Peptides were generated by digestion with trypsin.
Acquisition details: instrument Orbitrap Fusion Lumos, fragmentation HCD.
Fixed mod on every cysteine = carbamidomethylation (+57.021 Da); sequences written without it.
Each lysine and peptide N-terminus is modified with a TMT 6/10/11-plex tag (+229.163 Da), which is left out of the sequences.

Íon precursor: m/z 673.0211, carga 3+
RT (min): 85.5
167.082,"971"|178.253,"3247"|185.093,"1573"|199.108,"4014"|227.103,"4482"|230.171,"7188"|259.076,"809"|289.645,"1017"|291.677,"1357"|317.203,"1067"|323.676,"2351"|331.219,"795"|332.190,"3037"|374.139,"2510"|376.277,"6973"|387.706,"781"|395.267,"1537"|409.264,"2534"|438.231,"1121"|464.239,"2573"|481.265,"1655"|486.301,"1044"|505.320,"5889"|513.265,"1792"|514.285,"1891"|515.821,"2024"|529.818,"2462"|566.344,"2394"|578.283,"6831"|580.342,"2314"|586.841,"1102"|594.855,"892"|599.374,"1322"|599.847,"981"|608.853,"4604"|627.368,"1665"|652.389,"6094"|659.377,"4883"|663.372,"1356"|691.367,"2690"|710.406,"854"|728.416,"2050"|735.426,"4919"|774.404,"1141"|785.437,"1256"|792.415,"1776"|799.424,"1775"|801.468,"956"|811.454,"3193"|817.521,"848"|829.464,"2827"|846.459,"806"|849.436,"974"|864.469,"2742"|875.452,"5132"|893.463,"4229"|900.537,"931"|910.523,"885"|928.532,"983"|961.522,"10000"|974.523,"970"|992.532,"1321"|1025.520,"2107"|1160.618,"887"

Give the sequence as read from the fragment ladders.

The precursor at m/z 673.0211 with charge 3+ has a neutral mass of 2016.041 Da.

With water plus a proton (19.018) as the starting point, the y ladder from the C-terminus reads:
y1 376.277: +357.259 = K(+229.16)
y2 505.320: +129.043 = E
y3 652.389: +147.069 = F
y4 799.424: +147.035 = M(+15.99)
y6 1025.520: +226.096 = a gap, perhaps E + P
Last y ion to MH+: 991.53 = an unresolved gap

b-ion ladder, read starting at the N-terminus, from a single proton (1.007):
b1 317.203: +316.196 = S with the terminal +229.16
b2 464.239: +147.036 = M(+15.99)
b3 578.283: +114.044 = N
b4 691.367: +113.084 = L/I
b5 792.415: +101.048 = T
b6 893.463: +101.048 = T
b7 992.532: +99.069 = V

What the steps support is SM[Oxidation]NLTTV[226.096 Da]M[Oxidation]FEK; they leave the rest open. Each L may be isoleucine.

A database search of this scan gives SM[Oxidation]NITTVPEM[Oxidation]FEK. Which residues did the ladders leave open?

226.096: PE, 226.095 by calculation
Its calculated mass is 2016.031 Da, and the precursor gives 2016.041.

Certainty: confident, 99%
Peak labels:
376.277 y1 +K
505.320 y2 +E
652.389 y3 +F
799.424 y4 +M[Oxidation]
1025.520 y6 +PE
513.265 y6 2+
317.203 b1 +S
464.239 b2 +M[Oxidation]
578.283 b3 +N
691.367 b4 +I
792.415 b5 +T
893.463 b6 +T
992.532 b7 +V
735.426 y4-CH4SO
864.469 y5-CH4SO
961.522 y6-CH4SO
481.265 y6-CH4SO 2+
514.285 b3-CH4SO
627.368 b4-CH4SO
728.416 b5-CH4SO
774.404 b5-H2O
829.464 b6-CH4SO
875.452 b6-H2O
928.532 b7-CH4SO
974.523 b7-H2O
663.372 a4
374.139 internal-PEM[Oxidation]
230.171 intact tag